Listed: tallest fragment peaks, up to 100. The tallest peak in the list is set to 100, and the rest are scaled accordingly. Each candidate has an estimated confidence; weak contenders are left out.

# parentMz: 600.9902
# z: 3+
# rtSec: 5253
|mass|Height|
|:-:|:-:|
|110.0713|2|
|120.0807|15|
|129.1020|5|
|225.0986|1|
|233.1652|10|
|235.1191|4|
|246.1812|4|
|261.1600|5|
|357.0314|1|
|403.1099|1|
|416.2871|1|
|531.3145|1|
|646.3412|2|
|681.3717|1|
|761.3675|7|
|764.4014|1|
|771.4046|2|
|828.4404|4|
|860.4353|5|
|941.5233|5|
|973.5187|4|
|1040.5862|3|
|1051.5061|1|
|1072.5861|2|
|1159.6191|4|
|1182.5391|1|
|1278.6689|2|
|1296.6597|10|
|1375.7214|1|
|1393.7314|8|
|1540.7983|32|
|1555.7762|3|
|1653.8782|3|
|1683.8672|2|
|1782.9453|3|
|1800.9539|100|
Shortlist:
1. FLFPHSVLVDDDGIKV | confident, 99%
Mods: none
Monoisotopic mass: 1799.9458 Da
Explained intensity: 90%
Backbone bonds with an ion: 13 of 15
Protein: Transmembrane protein 106C (TMEM106C, Q9BVX2)
Position in protein: 105-120
Taxon: Homo sapiens
Order taken from the database: P4-H5, G13-I14
Marked peaks: immonium H (110.0713), immonium F (120.0807), internal HS (225.0986), a2+ (233.1652), internal PH (235.1191), y2+ (246.1812), b2+ (261.1600), internal DDDG (403.1099), y4+ (416.2871), y5+ (531.3145), y6+ (646.3412), y7+ (761.3675), b7+ (828.4404), y8+ (860.4353), b8+ (941.5233), y9+ (973.5187), b9+ (1040.5862), y10+ (1072.5861), y11+ (1159.6191), y12-H2O+ (1278.6689), y13-H2O+ (1375.7214), y13+ (1393.7314), y14+ (1540.7983), b14+ (1555.7762), y15+ (1653.8782), b15+ (1683.8672), parent+ (1800.9539)

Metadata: Sample species: Homo sapiens. Conditions of this sample: run type: fraction series; strain: SK-N-MC expressing HLA-A*02:01; material: cells; health: Ewing sarcoma; treatment: untreated; extract: HLA class I peptides (bb7.2 immunoprecipitation); fraction: 9. Protease treatment was omitted before the peptides were measured. The spectra were recorded on Orbitrap Fusion.